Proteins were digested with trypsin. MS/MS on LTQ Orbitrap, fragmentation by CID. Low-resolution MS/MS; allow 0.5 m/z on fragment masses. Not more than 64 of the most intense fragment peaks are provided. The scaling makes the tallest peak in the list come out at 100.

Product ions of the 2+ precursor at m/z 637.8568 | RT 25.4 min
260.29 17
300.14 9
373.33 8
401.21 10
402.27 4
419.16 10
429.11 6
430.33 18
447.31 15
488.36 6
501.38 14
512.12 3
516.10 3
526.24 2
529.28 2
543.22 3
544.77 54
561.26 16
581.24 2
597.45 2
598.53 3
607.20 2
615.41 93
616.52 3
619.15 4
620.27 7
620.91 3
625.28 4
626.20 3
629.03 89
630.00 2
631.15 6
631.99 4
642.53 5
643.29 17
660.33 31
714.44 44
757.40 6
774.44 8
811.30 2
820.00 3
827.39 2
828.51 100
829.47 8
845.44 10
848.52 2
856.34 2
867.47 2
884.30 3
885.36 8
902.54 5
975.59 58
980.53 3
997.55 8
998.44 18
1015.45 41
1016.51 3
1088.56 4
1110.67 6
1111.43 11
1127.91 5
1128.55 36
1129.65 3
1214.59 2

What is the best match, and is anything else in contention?
ADLFNVNAGIIK
Confidence in the match: very strong
Runners-up: none

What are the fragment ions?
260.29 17 y2
300.14 9 b3
373.33 8 y3
401.21 10 ?
402.27 4 ?
419.16 10 a4
429.11 6 ?
430.33 18 y4
447.31 15 b4
488.36 6 y9²⁺
501.38 14 y5
512.12 3 ?
516.10 3 ?
526.24 2 ?
529.28 2 ?
543.22 3 b5-H2O
544.77 54 y10²⁺
561.26 16 b5
581.24 2 ?
597.45 2 y6-H2O
598.53 3 ?
607.20 2 ?
615.41 93 y6
616.52 3 y6 isotope
619.15 4 ?
620.27 7 ?
620.91 3 ?
625.28 4 ?
626.20 3 ?
629.03 89 parent-H2O²⁺
630.00 2 ?
631.15 6 ?
631.99 4 ?
642.53 5 ?
643.29 17 b6-NH3
660.33 31 b6
714.44 44 y7
757.40 6 b7-NH3
774.44 8 b7
811.30 2 ?
820.00 3 ?
827.39 2 b8-H2O
828.51 100 y8
829.47 8 y8 isotope
845.44 10 b8
848.52 2 ?
856.34 2 ?
867.47 2 ?
884.30 3 ?
885.36 8 b9-NH3
902.54 5 b9
975.59 58 y9
980.53 3 ?
997.55 8 b10-H2O
998.44 18 b10-NH3
1015.45 41 b10
1016.51 3 b10 isotope
1088.56 4 ?
1110.67 6 b11-H2O
1111.43 11 ?
1127.91 5 ?
1128.55 36 b11
1129.65 3 b11 isotope
1214.59 2 ?

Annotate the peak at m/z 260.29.
That's y2 at m/z 260.29, in other words the last 2 residues (IK), charge 1+.

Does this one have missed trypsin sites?
None.